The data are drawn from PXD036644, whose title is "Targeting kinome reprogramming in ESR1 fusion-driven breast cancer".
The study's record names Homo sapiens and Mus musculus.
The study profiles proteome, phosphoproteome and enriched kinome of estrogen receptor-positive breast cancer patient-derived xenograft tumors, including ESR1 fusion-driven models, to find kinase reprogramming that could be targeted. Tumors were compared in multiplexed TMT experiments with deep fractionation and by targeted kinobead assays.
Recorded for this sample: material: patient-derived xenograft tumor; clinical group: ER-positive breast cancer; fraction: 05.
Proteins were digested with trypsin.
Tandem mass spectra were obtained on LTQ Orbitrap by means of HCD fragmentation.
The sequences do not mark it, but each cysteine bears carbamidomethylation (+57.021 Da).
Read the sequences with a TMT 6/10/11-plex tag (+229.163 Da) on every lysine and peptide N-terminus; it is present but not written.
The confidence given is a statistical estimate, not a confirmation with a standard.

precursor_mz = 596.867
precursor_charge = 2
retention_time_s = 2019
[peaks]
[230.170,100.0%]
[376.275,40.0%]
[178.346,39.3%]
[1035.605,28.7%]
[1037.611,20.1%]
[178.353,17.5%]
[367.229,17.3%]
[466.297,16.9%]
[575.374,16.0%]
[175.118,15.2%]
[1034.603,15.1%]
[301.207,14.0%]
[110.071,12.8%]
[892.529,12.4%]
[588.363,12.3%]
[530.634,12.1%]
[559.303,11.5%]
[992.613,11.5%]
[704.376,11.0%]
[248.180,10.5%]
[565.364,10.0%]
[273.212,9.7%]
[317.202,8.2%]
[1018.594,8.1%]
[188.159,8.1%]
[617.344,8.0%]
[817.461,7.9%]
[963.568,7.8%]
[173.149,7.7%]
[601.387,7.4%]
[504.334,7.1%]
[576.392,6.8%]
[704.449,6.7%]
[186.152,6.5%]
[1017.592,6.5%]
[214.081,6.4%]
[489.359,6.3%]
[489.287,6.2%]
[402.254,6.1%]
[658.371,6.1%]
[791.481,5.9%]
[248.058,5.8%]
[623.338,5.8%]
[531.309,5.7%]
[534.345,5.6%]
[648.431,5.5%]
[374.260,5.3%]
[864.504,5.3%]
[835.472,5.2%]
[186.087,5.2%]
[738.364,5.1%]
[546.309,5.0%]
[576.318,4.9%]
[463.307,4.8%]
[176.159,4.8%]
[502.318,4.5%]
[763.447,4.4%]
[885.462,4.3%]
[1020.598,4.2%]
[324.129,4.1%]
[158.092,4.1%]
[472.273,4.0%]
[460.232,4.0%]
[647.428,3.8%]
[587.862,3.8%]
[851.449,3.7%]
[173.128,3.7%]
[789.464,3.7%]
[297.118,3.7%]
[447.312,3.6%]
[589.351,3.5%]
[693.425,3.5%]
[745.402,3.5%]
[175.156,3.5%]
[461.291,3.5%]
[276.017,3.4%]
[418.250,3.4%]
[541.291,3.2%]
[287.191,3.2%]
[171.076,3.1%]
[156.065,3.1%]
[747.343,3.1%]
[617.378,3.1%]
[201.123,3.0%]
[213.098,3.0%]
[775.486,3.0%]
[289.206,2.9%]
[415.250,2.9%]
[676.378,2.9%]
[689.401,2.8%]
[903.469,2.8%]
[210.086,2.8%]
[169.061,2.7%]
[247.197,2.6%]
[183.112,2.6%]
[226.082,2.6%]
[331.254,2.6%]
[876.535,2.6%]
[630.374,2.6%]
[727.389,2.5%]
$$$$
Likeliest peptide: STAQSLK
Confidence in the match: moderate, 80%
Other possibilities: STAQSIK [very weak, 15%]
Leucine and isoleucine cannot be told apart here.
Fragment annotation, taking the likeliest candidate:
tag ion: 230.170
a1: 289.206
b1: 317.202
y1: 376.275
b2: 418.250
a3: 461.291
b3: 489.287
y2: 489.359
y3: 576.392
parent-H2O 2+: 587.862
a4: 589.351
b4: 617.344
a5: 676.378
b5: 704.376
y4: 704.449
y5: 775.486
a6: 789.464
b6: 817.461
y6: 876.535